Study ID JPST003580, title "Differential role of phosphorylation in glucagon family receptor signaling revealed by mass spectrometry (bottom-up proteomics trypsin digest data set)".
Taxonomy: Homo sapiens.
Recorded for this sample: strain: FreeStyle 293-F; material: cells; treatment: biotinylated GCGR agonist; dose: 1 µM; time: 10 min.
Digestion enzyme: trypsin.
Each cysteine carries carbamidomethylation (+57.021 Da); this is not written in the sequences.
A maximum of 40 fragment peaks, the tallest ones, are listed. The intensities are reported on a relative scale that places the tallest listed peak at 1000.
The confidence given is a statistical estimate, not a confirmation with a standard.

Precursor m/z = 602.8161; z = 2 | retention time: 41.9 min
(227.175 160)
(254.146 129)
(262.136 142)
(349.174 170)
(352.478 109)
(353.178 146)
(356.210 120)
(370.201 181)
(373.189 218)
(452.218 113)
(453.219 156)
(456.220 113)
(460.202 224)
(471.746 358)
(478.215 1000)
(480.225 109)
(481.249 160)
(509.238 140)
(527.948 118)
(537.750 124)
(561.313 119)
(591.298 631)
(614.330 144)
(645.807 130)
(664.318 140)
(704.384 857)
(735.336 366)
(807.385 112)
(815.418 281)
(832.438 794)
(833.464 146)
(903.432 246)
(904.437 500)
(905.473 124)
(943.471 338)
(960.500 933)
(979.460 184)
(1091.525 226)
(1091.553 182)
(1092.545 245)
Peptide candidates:
  LMQQLLESDK, probability 0.99
Elemental formula: C51H89N13O18S | Calculated monoisotopic mass: 1203.6169 Da | Precursor mass error: +0.6 ppm | Share of listed intensity explained: 61% | Bonds covered: 8 of 9 | Source protein: Stalled ribosome sensor GCN1 (GCN1, Q92616) | Residues whose order the peaks leave open: D9-K10
Matched peaks:
262.136 → y2
349.174 → y3
478.215 → y4
591.298 → y5
704.384 → y6
832.438 → y7
960.500 → y8
1091.553 → y9
373.189 → b3
614.330 → b5
460.202 → y4-H2O
815.418 → y7-NH3
943.471 → y8-NH3
471.746 → y8-H2O^2+
537.750 → y9-NH3^2+
227.175 → internal LL